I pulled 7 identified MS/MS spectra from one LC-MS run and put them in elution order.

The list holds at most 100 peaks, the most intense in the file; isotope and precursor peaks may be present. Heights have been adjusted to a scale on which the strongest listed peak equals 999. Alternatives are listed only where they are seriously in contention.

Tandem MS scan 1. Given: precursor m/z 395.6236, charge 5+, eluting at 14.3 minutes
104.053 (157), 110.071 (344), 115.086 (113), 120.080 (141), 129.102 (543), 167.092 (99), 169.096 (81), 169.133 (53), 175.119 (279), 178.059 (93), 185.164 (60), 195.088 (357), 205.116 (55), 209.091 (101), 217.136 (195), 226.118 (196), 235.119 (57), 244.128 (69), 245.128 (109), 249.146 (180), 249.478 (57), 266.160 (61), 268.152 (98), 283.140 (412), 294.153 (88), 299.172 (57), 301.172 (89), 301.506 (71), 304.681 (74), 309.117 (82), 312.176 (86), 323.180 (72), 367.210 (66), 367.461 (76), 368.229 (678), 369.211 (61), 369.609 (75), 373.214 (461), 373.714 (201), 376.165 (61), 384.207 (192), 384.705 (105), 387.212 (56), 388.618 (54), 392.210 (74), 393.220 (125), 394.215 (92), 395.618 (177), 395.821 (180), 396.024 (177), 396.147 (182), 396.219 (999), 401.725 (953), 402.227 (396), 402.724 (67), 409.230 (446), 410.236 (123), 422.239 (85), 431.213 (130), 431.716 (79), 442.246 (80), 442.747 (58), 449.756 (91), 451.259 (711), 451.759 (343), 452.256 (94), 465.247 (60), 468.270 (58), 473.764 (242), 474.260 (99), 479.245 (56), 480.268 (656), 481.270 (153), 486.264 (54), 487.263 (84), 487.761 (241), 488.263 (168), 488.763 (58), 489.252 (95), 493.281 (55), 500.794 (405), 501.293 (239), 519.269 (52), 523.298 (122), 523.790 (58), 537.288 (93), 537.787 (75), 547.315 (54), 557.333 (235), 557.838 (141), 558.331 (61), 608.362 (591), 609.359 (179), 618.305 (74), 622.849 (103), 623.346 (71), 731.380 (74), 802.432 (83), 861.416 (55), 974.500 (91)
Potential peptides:
- DKNKPFMLVVGHKAPHR, high, 99%
Interpreted peaks: immonium M = 104.05 | immonium H = 110.07 | immonium F = 120.08 | int GH-CO = 167.09 | int AP = 169.10 | y1 = 175.12 | int GH = 195.09 | y3^2 = 205.12 | b2-H2O = 226.12 | b4-NH3^2 = 235.12 | b2 = 244.13 | int PF = 245.13 | y6^3 = 249.15 | y6^3+i = 249.48 | int HK = 266.16 | y7^3 = 268.15 | int VGH = 294.15 | y8^3 = 301.17 | y8^3+i = 301.51 | y5^2 = 304.68 | y2 = 312.18 | int GHK = 323.18 | y6^2 = 373.21 | y6^2+i = 373.71 | int PFM = 376.17 | y3-NH3 = 392.21 | int VVGH = 393.22 | int GHKA = 394.22 | p^5 = 395.62 | p^5+i = 395.82 | p^5+2i = 396.02 | y7^2 = 401.73 | y7^2+i = 402.23 | y3 = 409.23 | y3+i = 410.24 | b7^2 = 431.21 | b7^2+i = 431.72 | y8^2 = 451.26 | y8^2+i = 451.76 | b8-NH3^2 = 479.25 | y4 = 480.27 | y4+i = 481.27 | b4 = 486.26 | int NKPF = 487.26 | b8^2 = 487.76 | b8^2+i = 488.26 | b8^2+2i = 488.76 | int PFML = 489.25 | y9^2 = 500.79 | y9^2+i = 501.29 | b9^2 = 537.29 | b9^2+i = 537.79 | y10^2 = 557.33 | y10^2+i = 557.84 | y5 = 608.36 | y5+i = 609.36 | y11^2 = 622.85 | y11^2+i = 623.35 | y7 = 802.43 | b7 = 861.42 | b8 = 974.50

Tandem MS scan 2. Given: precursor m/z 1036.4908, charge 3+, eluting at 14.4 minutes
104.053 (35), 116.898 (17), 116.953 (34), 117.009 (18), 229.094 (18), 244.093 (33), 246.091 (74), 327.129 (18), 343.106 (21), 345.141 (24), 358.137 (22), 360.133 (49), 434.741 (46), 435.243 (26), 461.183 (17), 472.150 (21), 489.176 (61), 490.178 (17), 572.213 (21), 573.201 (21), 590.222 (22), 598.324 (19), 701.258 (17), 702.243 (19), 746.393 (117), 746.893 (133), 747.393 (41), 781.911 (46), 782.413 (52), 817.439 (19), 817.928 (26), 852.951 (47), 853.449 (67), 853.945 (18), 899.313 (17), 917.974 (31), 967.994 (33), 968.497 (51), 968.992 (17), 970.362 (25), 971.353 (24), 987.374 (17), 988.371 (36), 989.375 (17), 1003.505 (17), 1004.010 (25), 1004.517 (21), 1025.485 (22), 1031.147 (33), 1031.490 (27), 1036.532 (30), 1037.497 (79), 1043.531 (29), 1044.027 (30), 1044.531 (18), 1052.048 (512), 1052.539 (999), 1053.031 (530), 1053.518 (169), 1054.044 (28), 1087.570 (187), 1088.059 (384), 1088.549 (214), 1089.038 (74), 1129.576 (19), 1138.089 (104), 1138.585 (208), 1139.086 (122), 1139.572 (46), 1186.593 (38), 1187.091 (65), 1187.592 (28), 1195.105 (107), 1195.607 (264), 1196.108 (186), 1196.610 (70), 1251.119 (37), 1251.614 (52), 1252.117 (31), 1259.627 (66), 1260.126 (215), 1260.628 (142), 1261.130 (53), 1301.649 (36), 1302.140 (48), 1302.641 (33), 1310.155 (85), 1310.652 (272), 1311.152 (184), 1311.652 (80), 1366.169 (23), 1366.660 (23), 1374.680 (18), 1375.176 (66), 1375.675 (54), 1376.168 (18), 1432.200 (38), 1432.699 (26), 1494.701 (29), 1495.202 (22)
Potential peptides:
- MNNETENTAPATEAAAPAQAQQPATGGRGPR, high, 99%
Interpreted peaks: immonium M = 104.05 | int NN = 229.09 | int NE = 244.09 | b2 = 246.09 | int NET-H2O = 327.13 | b3-NH3 = 343.11 | int NET = 345.14 | int NNE = 358.14 | b3 = 360.13 | y9^2 = 434.74 | y9^2+i = 435.24 | a4 = 461.18 | b4-NH3 = 472.15 | b4 = 489.18 | b4+i = 490.18 | b5-H2O = 572.21 | b5-NH3 = 573.20 | b5 = 590.22 | y12^2 = 598.32 | b6-H2O = 701.26 | b6-NH3 = 702.24 | y15^2 = 746.39 | y15^2+i = 746.89 | y15^2+2i = 747.39 | y16^2 = 781.91 | y16^2+i = 782.41 | y17^2 = 817.44 | y18^2 = 852.95 | y18^2+i = 853.45 | y18^2+2i = 853.95 | y20^2 = 967.99 | y20^2+i = 968.50 | y20^2+2i = 968.99 | b9-H2O = 987.37 | b9-NH3 = 988.37 | b9-NH3+i = 989.38 | y21^2 = 1003.51 | y21^2+i = 1004.01 | y21^2+2i = 1004.52 | y22-NH3^2 = 1043.53 | y22-NH3^2+i = 1044.03 | y22-NH3^2+2i = 1044.53 | y22^2 = 1052.05 | y23^2 = 1087.57 | y24-NH3^2 = 1129.58 | y24^2 = 1138.09 | y24^2+i = 1138.59 | y24^2+2i = 1139.09 | y25-NH3^2 = 1186.59 | y25-NH3^2+i = 1187.09 | y25-NH3^2+2i = 1187.59 | y25^2 = 1195.11 | y12 = 1195.61 | y12+i = 1196.61 | y26-NH3^2 = 1251.12 | y26-NH3^2+i = 1251.61 | y26-NH3^2+2i = 1252.12 | y26^2 = 1259.63 | y27-NH3^2 = 1301.65 | y27-NH3^2+i = 1302.14 | y27-NH3^2+2i = 1302.64 | y27^2 = 1310.16 | y28-NH3^2 = 1366.17 | y28-NH3^2+i = 1366.66 | y28^2 = 1374.68

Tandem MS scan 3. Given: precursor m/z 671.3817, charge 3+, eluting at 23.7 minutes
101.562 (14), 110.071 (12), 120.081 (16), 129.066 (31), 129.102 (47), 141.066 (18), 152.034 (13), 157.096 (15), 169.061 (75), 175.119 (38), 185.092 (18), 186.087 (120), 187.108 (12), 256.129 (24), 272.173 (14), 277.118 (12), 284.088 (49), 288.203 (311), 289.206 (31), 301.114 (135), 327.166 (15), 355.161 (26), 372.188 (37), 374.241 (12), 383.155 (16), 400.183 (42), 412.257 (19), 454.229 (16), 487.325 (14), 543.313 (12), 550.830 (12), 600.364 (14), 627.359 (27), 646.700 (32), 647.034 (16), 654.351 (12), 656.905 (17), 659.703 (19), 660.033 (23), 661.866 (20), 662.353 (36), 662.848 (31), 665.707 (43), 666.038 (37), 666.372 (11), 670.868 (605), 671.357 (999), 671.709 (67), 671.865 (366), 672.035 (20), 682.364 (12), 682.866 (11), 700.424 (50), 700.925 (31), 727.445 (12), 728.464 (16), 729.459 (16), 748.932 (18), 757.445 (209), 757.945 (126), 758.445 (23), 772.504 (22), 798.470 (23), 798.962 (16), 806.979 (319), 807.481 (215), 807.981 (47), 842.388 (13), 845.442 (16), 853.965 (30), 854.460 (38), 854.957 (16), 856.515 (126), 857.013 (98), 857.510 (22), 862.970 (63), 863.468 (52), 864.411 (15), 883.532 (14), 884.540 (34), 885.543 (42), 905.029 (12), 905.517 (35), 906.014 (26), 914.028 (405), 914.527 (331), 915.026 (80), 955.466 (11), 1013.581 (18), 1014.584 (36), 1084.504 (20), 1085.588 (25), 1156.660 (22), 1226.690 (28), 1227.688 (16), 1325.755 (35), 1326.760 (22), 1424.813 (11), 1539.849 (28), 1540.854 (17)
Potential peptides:
- GQDVVNSIVRGDKIKDIR, high, 99%
Interpreted peaks: b2-NH3 = 169.06 | y1 = 175.12 | b2 = 186.09 | b3-NH3 = 284.09 | y2 = 288.20 | y2+i = 289.21 | b3 = 301.11 | a4 = 372.19 | b4-NH3 = 383.16 | b4 = 400.18 | y9^2 = 550.83 | y10^2 = 600.36 | y11^2 = 656.91 | p-NH3^3 = 665.71 | p-NH3^3+i = 666.04 | p-NH3^3+2i = 666.37 | y12^2 = 700.42 | y12^2+i = 700.93 | y13-NH3^2 = 748.93 | y13^2 = 757.45 | y13^2+i = 757.95 | y13^2+2i = 758.45 | y6 = 772.50 | y14-NH3^2 = 798.47 | y14^2 = 806.98 | y14^2+i = 807.48 | y14^2+2i = 807.98 | b16-H2O^2 = 853.97 | b16-NH3^2 = 854.46 | b16-NH3^2+i = 854.96 | y15^2 = 856.52 | y15^2+i = 857.01 | y15^2+2i = 857.51 | b16^2 = 862.97 | b16^2+i = 863.47 | y16-H2O^2 = 905.03 | y16-NH3^2 = 905.52 | y16-NH3^2+i = 906.01 | y16^2 = 914.03 | y16^2+i = 914.53 | y16^2+2i = 915.03

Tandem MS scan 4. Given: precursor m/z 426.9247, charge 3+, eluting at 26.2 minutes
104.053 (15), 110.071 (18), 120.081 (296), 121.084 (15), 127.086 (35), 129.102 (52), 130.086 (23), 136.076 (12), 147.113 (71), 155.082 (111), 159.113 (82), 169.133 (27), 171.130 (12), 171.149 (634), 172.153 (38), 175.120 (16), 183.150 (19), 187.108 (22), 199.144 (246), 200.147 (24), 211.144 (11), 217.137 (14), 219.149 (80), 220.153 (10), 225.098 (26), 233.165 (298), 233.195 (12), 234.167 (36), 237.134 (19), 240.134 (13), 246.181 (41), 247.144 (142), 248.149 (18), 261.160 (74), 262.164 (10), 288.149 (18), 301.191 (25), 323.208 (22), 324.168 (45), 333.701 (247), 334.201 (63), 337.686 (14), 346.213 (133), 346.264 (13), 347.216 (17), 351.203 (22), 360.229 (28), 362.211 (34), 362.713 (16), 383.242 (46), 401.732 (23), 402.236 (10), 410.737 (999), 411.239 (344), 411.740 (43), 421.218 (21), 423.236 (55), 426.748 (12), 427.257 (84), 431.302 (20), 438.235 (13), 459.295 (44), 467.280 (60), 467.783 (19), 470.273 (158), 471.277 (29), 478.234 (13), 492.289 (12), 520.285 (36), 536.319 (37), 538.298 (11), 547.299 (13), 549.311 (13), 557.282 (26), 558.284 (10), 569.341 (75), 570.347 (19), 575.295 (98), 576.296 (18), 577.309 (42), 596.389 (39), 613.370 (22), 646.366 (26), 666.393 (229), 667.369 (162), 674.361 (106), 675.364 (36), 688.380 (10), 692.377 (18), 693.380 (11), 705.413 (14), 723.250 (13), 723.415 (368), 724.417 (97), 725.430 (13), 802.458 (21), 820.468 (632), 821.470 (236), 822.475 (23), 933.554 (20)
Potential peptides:
- VVFLPGPVSHVK, high, 99%
Interpreted peaks: immonium H = 110.07 | immonium F = 120.08 | immonium F+i = 121.08 | int PG-CO = 127.09 | y1-H2O = 129.10 | y1-NH3 = 130.09 | y1 = 147.11 | int PG = 155.08 | int VS-CO = 159.11 | a2 = 171.15 | a2+i = 172.15 | int LP-CO = 183.15 | int VS = 187.11 | b2 = 199.14 | b2+i = 200.15 | int LP = 211.14 | int VF-CO = 219.15 | int VF-CO+i = 220.15 | int SH = 225.10 | int FL-CO = 233.17 | int FL-CO+i = 234.17 | int HV = 237.13 | y2 = 246.18 | int VF = 247.14 | int VF+i = 248.15 | int FL = 261.16 | int FL+i = 262.16 | int VSH = 324.17 | y6^2 = 333.70 | y6^2+i = 334.20 | b3 = 346.21 | b3+i = 347.22 | int PGPV = 351.20 | int VFL = 360.23 | y7^2 = 362.21 | y7^2+i = 362.71 | y3 = 383.24 | y8-H2O^2 = 401.73 | y8-H2O^2+i = 402.24 | y8^2 = 410.74 | y8^2+i = 411.24 | y8^2+2i = 411.74 | int PVSH = 421.22 | int VSHV = 423.24 | a4 = 431.30 | int PGPVS = 438.24 | b4 = 459.30 | y9^2 = 467.28 | y9^2+i = 467.78 | y4 = 470.27 | y4+i = 471.28 | int PVSHV = 520.29 | y5 = 569.34 | y5+i = 570.35 | int PGPVSH = 575.30 | int PGPVSH+i = 576.30 | b6 = 613.37 | y6 = 666.39 | y7 = 723.42 | y7+i = 724.42 | y8-H2O = 802.46 | y8 = 820.47 | y8+i = 821.47 | y8+2i = 822.48 | y9 = 933.55

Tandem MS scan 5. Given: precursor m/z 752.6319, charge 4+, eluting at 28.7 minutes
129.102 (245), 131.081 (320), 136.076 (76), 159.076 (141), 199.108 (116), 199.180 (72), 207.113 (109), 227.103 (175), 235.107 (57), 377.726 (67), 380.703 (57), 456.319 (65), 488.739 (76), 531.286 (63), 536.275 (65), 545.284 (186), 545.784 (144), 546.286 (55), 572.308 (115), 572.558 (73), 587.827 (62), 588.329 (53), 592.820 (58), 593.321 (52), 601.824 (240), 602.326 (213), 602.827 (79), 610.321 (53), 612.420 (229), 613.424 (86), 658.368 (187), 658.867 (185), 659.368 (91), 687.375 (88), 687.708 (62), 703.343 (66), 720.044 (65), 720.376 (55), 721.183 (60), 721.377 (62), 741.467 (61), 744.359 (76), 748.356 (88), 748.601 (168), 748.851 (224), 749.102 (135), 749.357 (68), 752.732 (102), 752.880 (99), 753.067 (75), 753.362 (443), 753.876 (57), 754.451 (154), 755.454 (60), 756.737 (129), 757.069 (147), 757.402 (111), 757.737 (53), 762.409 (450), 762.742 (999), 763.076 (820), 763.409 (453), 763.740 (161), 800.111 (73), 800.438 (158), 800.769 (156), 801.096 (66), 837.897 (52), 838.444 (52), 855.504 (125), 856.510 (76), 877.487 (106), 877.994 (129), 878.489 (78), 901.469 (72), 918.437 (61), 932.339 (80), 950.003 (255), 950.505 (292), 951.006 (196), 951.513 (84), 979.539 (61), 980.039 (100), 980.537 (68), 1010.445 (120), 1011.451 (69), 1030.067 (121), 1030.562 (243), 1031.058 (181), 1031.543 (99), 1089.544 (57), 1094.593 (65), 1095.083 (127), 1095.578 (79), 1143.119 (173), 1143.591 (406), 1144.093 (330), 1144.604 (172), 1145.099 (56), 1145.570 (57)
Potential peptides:
- AYMKAMGQEVPESHPQLELNPSNPLVK, fairly high, 90%
Interpreted peaks: y1-H2O = 129.10 | immonium Y = 136.08 | a2 = 207.11 | b2 = 235.11 | y7^2 = 377.73 | y4 = 456.32 | y7 = 754.45 | y7+i = 755.45 | y16^2 = 901.47 | y17^2 = 950.00 | y17^2+i = 950.51 | y17^2+2i = 951.01 | y17^2+3i = 951.51 | b9 = 1010.45 | b9+i = 1011.45

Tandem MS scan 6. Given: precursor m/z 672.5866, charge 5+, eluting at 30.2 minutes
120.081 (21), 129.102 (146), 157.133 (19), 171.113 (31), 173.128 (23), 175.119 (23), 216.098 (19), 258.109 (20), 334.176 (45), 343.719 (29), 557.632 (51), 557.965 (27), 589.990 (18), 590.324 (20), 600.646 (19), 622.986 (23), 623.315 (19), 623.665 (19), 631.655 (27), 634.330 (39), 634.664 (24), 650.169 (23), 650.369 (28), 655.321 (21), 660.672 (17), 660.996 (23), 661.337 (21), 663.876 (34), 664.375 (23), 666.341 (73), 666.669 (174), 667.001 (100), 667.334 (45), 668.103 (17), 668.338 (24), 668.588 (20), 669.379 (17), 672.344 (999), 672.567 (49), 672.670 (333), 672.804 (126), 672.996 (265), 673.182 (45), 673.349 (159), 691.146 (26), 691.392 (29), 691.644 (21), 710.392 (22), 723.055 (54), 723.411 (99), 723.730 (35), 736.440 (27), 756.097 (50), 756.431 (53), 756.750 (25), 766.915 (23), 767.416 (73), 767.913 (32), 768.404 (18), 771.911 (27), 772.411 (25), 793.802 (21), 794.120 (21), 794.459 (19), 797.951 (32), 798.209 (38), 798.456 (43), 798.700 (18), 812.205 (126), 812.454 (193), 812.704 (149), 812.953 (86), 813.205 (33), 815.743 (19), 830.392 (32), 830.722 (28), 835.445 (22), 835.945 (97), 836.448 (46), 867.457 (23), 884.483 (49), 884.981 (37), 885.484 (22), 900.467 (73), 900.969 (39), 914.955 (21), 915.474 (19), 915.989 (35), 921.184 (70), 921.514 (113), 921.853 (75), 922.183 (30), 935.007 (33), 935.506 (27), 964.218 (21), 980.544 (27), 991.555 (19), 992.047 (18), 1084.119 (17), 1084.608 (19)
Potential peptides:
- IGAEVKPGDILVGKITPKSETELAPEERLLR, high, 99%
Interpreted peaks: b2 = 171.11 | y1 = 175.12 | int GAE = 258.11 | y5^2 = 343.72 | y15^3 = 589.99 | y15^3+i = 590.32 | y11^2 = 663.88 | y11^2+i = 664.38 | y20^3 = 756.10 | y20^3+i = 756.43 | y13^2 = 771.91 | y13^2+i = 772.41 | y6-NH3 = 798.46 | b9 = 867.46 | y15^2 = 884.48 | y15^2+i = 884.98 | y15^2+2i = 885.48 | y25^3 = 921.18 | y25^3+i = 921.51 | y25^3+2i = 921.85 | y25^3+3i = 922.18 | y16^2 = 935.01 | y16^2+i = 935.51 | b10 = 980.54 | y17^2 = 991.56 | y19^2 = 1084.12

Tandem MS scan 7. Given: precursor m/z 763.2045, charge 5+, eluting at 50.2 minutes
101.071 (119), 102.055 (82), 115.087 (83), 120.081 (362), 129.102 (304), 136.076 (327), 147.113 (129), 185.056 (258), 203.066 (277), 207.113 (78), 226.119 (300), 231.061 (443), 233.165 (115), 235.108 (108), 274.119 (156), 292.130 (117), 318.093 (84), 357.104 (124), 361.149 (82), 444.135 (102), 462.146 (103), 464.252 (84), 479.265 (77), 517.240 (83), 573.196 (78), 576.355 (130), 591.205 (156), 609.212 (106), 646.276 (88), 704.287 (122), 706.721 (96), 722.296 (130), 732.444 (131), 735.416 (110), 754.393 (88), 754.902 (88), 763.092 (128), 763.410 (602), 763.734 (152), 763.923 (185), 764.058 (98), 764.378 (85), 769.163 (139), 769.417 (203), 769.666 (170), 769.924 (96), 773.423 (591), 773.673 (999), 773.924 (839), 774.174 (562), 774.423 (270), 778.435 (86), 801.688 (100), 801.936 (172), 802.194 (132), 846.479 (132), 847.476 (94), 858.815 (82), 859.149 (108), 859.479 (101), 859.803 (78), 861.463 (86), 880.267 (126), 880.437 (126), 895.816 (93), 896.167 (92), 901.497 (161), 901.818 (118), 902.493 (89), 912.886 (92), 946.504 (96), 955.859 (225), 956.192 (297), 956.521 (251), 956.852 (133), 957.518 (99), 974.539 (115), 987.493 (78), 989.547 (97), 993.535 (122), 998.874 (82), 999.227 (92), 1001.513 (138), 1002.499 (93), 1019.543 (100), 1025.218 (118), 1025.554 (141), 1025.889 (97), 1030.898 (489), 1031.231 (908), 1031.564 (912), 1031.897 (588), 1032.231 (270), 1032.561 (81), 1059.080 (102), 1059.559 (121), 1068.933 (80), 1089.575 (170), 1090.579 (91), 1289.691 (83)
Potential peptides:
- DDSGSFLPQYQELEIIKKNVFASIDQNGVGKLMK, fairly high, 90%
Interpreted peaks: immonium Q = 101.07 | immonium E = 102.06 | immonium F = 120.08 | y1-H2O = 129.10 | immonium Y = 136.08 | y1 = 147.11 | a2 = 203.07 | b2 = 231.06 | int GSF-H2O = 274.12 | int GSF = 292.13 | b3 = 318.09 | b4-H2O = 357.10 | b5-H2O = 444.14 | b5 = 462.15 | y9-NH3^2 = 479.27 | int PQYQ = 517.24 | y5 = 576.36 | b6-H2O = 591.21 | b6 = 609.21 | b7-H2O = 704.29 | b7 = 722.30 | y7 = 732.44 | y14^2 = 754.39 | y14^2+i = 754.90 | y8 = 846.48 | y8+i = 847.48 | y23^3 = 858.82 | y23^3+i = 859.15 | y23^3+2i = 859.48 | y24^3 = 901.50 | y25^3 = 955.86 | y25^3+i = 956.19 | y25^3+2i = 956.52 | y25^3+3i = 956.85 | y9 = 974.54 | y27^3 = 1030.90 | y27^3+i = 1031.23 | y27^3+2i = 1031.56 | y27^3+3i = 1031.90 | y10 = 1089.58 | y10+i = 1090.58 | y12 = 1289.69

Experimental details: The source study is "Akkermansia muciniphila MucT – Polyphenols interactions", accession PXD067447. In terms of species, the sample is from Akkermansia muciniphila ATCC BAA-835. Sample details: strain: MucT (ATCC BAA-835); material: cells; medium: basal medium; treatment: vehicle control; time: 21 h. The peptides come from proteins digested with trypsin. Instrument: Orbitrap Exploris 480; fragmentation: HCD.